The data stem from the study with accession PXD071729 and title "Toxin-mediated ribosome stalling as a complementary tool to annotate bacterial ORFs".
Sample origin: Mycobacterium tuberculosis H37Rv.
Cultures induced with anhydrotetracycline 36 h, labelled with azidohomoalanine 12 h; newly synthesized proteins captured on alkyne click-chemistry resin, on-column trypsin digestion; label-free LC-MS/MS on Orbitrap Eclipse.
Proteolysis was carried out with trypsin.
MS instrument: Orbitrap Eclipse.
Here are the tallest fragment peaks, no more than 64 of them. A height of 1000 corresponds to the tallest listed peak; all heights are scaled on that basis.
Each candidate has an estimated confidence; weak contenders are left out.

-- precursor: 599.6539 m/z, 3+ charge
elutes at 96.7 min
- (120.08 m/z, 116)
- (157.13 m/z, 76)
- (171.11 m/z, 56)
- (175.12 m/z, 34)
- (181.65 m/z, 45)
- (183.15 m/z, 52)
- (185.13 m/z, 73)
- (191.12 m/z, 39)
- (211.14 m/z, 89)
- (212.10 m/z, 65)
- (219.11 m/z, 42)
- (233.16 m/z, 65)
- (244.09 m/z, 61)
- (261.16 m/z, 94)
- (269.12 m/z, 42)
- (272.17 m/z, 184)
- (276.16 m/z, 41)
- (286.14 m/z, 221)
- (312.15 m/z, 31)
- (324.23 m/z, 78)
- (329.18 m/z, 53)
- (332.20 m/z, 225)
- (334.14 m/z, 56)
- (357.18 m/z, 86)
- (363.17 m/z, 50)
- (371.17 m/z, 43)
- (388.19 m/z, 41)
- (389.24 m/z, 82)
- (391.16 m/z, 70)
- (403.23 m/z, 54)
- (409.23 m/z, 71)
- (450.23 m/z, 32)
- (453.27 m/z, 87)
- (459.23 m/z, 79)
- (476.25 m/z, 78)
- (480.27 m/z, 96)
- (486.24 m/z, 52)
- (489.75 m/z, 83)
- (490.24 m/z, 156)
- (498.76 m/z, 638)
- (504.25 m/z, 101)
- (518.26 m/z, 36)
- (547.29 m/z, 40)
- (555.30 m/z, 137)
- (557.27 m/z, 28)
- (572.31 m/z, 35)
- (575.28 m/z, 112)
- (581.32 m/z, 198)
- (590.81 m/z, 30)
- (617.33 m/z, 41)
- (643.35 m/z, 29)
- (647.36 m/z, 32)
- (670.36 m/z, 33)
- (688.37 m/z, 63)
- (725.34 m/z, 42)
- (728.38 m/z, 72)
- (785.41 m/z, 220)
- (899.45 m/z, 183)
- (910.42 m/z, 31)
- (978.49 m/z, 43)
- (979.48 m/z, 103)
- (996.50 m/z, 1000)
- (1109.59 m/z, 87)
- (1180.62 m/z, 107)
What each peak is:
| m/z | ion |
|---|---|
| 120.08 | immonium F |
| 157.13 | int. LA-CO |
| 171.11 | b(2) |
| 175.12 | y(1) |
| 183.15 | int. LP-CO |
| 185.13 | int. LA |
| 191.12 | int. AF-CO |
| 211.14 | int. LP |
| 212.10 | int. PN |
| 219.11 | int. AF |
| 233.16 | int. FL-CO |
| 244.09 | int. GDA |
| 261.16 | int. FL |
| 269.12 | int. PNG |
| 272.17 | y(2) |
| 286.14 | b(3) |
| 329.18 | a(4) |
| 332.20 | int. AFL |
| 334.14 | int. DAF |
| 357.18 | b(4) |
| 391.16 | int. GDAF |
| 403.23 | int. AFLA |
| 409.23 | y(3) |
| 450.23 | y(8)++ |
| 476.25 | a(5) |
| 480.27 | y(4) |
| 486.24 | b(5)-H2O |
| 489.75 | y(9)-H2O++ |
| 490.24 | y(9)-NH3++ |
| 498.76 | y(9)++ |
| 504.25 | b(5) |
| 555.30 | y(10)++ |
| 581.32 | y(5) |
| 590.81 | y(11)++ |
| 617.33 | b(6) |
| 647.36 | y(12)++ |
| 670.36 | b(7)-H2O |
| 688.37 | b(7) |
| 728.38 | y(6) |
| 785.41 | y(7) |
| 899.45 | y(8) |
| 978.49 | y(9)-H2O |
| 979.48 | y(9)-NH3 |
| 996.50 | y(9) |
| 1109.59 | y(10) |
| 1180.62 | y(11) |
First choice: IGDAFLALPNGFTAHPR - 99%
Formula: C83H125N23O22; Monoisotopic mass: 1795.9370 Da; Bond coverage: 15 of 16; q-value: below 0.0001; Protein: Multifunctional 2-oxoglutarate metabolism enzyme (kgd, P9WIS5); Residues: 847-863; Species: Mycobacterium tuberculosis